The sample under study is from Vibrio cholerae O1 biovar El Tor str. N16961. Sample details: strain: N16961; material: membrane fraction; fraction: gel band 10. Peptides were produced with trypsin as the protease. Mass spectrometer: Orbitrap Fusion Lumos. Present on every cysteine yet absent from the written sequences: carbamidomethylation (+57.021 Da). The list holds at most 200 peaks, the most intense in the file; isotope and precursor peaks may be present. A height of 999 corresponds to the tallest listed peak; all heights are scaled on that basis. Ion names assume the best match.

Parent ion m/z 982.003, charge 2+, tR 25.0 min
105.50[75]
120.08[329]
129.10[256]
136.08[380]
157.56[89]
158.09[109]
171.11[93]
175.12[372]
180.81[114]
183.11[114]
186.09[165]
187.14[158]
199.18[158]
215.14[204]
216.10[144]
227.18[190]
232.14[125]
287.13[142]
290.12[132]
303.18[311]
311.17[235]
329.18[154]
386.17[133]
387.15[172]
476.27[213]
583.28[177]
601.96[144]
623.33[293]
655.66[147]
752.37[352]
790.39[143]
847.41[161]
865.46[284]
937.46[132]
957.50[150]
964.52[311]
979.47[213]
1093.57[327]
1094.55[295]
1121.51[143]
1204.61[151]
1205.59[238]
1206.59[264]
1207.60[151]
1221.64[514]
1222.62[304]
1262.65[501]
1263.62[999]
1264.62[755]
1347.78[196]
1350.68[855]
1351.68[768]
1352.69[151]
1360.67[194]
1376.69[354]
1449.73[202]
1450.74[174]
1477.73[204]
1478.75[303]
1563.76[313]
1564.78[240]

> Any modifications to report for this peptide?
Modifications to report: none.

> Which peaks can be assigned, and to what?
120.08 → Imm-F
158.09 → y1-NH3
171.11 → int. LG
175.12 → y1
186.09 → int. NA
187.14 → a2
215.14 → b2
216.10 → int. TN
232.14 → y2
287.13 → int. TNA
311.17 → b3-H2O
329.18 → b3
387.15 → int. EQE
476.27 → y4
623.33 → y5
752.37 → y6
865.46 → y7
964.52 → y8
1093.57 → y9
1204.61 → y10-NH3
1221.64 → y10
1350.68 → y11
1351.68 → y11 M+1
1352.69 → y11 M+2
1449.73 → y12
1450.74 → y12 M+1
1563.76 → y13

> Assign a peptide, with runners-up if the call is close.
1) LTNANVEQEVIEFMLGR - 99%

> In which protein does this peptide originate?
Glycine--tRNA ligase beta subunit (glyS, Q9KVW8), residues 513 to 529.

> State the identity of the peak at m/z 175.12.
The signal at m/z 175.12 is annotated y1: the last residue (R), charge 1+.